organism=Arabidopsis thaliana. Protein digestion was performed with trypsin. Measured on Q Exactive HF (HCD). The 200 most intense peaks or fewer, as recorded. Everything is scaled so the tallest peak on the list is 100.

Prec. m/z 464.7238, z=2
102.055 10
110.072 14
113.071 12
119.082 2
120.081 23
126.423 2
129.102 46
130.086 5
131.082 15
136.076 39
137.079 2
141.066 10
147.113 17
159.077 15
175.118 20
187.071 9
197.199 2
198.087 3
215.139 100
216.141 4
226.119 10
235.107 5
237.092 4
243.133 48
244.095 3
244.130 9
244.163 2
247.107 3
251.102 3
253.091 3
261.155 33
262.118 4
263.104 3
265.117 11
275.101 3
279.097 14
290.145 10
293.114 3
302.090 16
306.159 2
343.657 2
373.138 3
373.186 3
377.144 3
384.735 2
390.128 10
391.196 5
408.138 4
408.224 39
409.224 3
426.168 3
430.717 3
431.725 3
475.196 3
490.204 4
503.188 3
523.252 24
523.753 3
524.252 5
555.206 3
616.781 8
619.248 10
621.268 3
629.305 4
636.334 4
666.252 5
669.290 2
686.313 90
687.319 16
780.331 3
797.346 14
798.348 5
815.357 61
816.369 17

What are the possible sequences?
IEYDFNK, probability 0.99

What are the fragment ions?
147.113 (y1) | 261.155 (y2) | 408.224 (y3) | 523.252 (y4) | 686.313 (y5) | 343.657 (y5++) | 815.357 (y6) | 243.133 (b2) | 129.102 (y1-H2O) | 130.086 (y1-NH3) | 244.130 (y2-NH3) | 391.196 (y3-NH3) | 669.290 (y5-NH3) | 797.346 (y6-H2O) | 215.139 (a2) | 235.107 (internal DF-CO) | 251.102 (internal YD-CO) | 262.118 (internal FN) | 263.104 (internal DF) | 265.117 (internal EY-CO) | 275.101 (internal EY-H2O) | 279.097 (internal YD) | 293.114 (internal EY) | 377.144 (internal DFN) | 390.128 (internal EYD-H2O) | 408.138 (internal EYD) | 426.168 (internal YDF) | 555.206 (internal EYDF) | 102.055 (immonium E) | 120.081 (immonium F) | 136.076 (immonium Y) | 137.079 (immonium Y 13C) | 216.141 (a2 13C) | 409.224 (y3 13C) | 524.252 (y4 13C) | 687.319 (y5 13C) | 798.348 (y6-H2O 13C)

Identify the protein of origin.
DHHA1 domain protein (At1g53345, F4HRG2), residues 177 to 183 (shared; other genes: 4).

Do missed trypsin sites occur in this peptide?
None.